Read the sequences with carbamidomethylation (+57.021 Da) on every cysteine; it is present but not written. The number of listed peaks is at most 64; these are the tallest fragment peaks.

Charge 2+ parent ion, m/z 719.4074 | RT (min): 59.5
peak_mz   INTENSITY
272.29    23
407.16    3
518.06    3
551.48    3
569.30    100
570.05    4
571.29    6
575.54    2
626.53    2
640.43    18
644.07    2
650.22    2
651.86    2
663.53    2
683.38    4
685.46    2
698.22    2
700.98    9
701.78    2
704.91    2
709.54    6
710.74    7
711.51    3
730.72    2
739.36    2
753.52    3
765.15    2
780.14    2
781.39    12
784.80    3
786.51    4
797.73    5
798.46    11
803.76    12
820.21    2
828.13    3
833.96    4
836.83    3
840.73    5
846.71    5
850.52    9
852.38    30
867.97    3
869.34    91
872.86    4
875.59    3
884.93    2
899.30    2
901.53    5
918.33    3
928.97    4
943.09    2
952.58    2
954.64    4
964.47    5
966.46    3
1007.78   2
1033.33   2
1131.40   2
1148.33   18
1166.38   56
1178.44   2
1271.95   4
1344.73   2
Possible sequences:
1) AAEVISNLAPSIPR, 0.99
Modified residues: none
Theoretical neutral mass: 1436.7987 Da
Cleavages seen: 6 of 13
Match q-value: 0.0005
Protein match: Major ampullate spidroin 3B variant 1 (MaSp3B1, A0A8X6QY90)
Protein positions: 1070-1083
Taxon: Nephila pilipes
Neutral mass: 1436.800 Da
Specificity: one end was not made by the enzyme
Fragment assignments: y5 = 569.30; b9 = 869.34; y11 or b12 = 1166.38; b9-NH3 = 852.38; y2 or b3 = 272.29; y6 = 640.43; b8-NH3 = 781.39; b8 = 798.46; y8-NH3 = 850.52; b6 = 571.29; y9 = 954.64; y7 = 753.52; y5-H2O = 551.48; b10 = 966.46

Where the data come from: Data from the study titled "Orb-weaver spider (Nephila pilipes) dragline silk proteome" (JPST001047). Source species: Nephila pilipes. Peptides were produced with trypsin as the protease. MS used: LTQ Orbitrap. Low-resolution MS/MS; allow 0.5 m/z on fragment masses.